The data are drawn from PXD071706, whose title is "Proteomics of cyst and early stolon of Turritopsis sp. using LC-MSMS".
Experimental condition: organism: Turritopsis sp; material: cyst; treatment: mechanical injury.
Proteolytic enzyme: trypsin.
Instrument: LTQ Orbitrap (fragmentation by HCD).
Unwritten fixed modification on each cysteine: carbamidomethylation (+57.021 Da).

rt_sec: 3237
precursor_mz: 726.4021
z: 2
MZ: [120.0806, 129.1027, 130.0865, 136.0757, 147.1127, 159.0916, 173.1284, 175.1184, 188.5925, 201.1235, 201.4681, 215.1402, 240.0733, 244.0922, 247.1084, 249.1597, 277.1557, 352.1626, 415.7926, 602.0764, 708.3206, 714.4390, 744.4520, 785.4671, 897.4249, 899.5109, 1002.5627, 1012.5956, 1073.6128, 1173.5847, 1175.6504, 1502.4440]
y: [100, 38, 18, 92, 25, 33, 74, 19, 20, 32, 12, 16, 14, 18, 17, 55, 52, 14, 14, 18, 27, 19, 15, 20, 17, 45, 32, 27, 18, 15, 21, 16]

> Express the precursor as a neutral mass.
Take the m/z, subtract 1.00728, multiply what remains by 2, and you get 1450.790 Da.

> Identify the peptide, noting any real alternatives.
1. YLYLNAIANQLR 0.99

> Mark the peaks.
136.0757 is Imm-Y, 175.1184 is y1, 249.1597 is a2, 277.1557 is b2, 714.4390 is y6, 785.4671 is y7, 899.5109 is y8, 1012.5956 is y9, 1175.6504 is y10

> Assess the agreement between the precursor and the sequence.
Calculated m/z 726.4039 implies an error of -2.5 ppm.